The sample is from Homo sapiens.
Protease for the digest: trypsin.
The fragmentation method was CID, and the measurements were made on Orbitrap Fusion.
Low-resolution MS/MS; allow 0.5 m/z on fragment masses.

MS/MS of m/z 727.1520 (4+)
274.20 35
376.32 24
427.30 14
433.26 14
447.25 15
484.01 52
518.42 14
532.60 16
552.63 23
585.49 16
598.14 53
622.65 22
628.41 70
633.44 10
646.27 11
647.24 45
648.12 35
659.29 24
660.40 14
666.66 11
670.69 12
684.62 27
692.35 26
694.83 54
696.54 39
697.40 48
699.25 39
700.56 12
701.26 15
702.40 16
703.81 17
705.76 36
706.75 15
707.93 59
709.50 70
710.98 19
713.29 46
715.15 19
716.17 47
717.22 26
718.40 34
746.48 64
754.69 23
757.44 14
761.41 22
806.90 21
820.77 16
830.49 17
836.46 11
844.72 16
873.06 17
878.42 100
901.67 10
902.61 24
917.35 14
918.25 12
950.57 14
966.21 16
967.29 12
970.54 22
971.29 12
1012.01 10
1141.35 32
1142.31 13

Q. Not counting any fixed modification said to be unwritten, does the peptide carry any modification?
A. Yes. The peptide carries the following: a TMT 6/10/11-plex tag on the N-terminus and a TMT 6/10/11-plex tag on K18.

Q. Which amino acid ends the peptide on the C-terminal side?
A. It is arginine (R).

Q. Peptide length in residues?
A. 22 residues.

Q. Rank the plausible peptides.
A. [TMT6plex]-RPEGPAEPMVVVPVDVEK[TMT6plex]EDVR
Posterior probability: 99%

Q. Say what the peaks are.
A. 274.20 y2, 484.01 b7^2, 518.42 y4, 598.14 b9^2, 707.93 y10^2, 746.48 b12^2 or y18^3, 757.44 y11^2, 806.90 y12^2, 844.72 b14^2, 878.42 b20^3, 970.54 y15^2